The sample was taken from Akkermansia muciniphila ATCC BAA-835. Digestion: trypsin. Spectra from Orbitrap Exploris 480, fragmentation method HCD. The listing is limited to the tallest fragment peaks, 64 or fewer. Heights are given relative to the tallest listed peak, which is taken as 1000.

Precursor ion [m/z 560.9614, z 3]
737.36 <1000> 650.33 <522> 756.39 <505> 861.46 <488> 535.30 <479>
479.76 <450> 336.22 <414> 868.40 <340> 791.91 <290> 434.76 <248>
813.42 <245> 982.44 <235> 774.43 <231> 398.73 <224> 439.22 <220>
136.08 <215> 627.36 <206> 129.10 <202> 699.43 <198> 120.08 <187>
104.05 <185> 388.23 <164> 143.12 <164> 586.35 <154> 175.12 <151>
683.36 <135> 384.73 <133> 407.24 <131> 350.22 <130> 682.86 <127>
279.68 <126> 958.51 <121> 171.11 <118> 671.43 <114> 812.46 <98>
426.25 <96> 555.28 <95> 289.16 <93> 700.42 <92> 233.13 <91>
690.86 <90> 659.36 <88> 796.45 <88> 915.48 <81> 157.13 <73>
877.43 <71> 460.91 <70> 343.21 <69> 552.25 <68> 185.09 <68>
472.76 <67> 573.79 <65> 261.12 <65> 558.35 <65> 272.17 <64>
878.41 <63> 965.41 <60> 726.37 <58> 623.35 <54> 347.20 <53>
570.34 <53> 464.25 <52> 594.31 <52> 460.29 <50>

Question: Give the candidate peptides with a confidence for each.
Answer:
1. KRGPFLNMSDFVNR | firm, 99%

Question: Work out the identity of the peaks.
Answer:
175.12,y1
289.16,y2
388.23,y3
535.30,y4
650.33,y5
737.36,y6
868.40,y7
982.44,y8
586.35,b5
699.43,b6
350.22,b6++
407.24,b7++
472.76,b8++
573.79,b10++
965.41,y8-NH3
796.45,b7-NH3
398.73,b7-NH3++
464.25,b8-NH3++
558.35,a5
555.28,prec-NH3+++
104.05,immonium M
120.08,immonium F
Probably co-isolated: YPSFGNLAPR, 2+, precursor 561.29. Ions: b2 261.12, y2 272.17, y3 343.21, b5 552.25, y6 627.36, y7 774.43, y8 861.46, y9 958.51